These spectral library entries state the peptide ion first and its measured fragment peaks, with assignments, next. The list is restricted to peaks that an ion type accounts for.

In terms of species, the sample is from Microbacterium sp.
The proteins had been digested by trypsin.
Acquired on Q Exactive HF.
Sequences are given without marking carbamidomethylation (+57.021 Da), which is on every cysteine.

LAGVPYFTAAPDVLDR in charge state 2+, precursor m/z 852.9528
'175.119' '20.9' = y1
'185.129' '14.9' = b2
'233.129' '13.4' = PY-CO internal
'242.150' '85.6' = b3
'261.123' '20.3' = PY internal
'408.192' '15.0' = PYF internal
'502.300' '13.1' = y4
'714.380' '13.0' = y6
'856.448' '16.8' = y8
'957.499' '21.4' = y9
'1104.581' '21.1' = y10
'1364.674' '100.0' = y12
ID confidence: 99%

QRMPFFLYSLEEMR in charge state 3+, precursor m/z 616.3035
'136.076' '83.8' = Y immonium
'306.161' '25.9' = y2
'564.245' '48.8' = y4
'660.328' '76.8' = b5
'677.337' '29.6' = y5
'764.361' '100.0' = y6
'807.401' '83.1' = b6
'920.484' '39.8' = b7
'927.430' '99.4' = y7
ID confidence: 99%

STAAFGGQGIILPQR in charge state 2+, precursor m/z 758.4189
'171.076' '20.3' = b2-H2O
'175.120' '26.8' = y1
'242.116' '57.0' = b3-H2O
'260.123' '33.5' = b3
'400.230' '83.4' = y3
'513.310' '34.0' = y4
'796.510' '33.4' = y7
'981.593' '29.3' = y9
'1038.598' '100.0' = y10
'1185.682' '25.7' = y11
ID confidence: 99%

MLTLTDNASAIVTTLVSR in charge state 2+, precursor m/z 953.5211
'217.137' '21.4' = a2
'328.168' '35.7' = b3-H2O
'346.179' '35.4' = b3
'676.398' '24.4' = y6
'775.470' '24.3' = y7
'888.551' '34.2' = y8
'959.588' '27.3' = y9
'1046.622' '89.9' = y10
'1117.664' '31.3' = y11
'1231.698' '30.7' = y12
'1346.729' '63.2' = y13
'1447.779' '100.0' = y14
ID confidence: 99%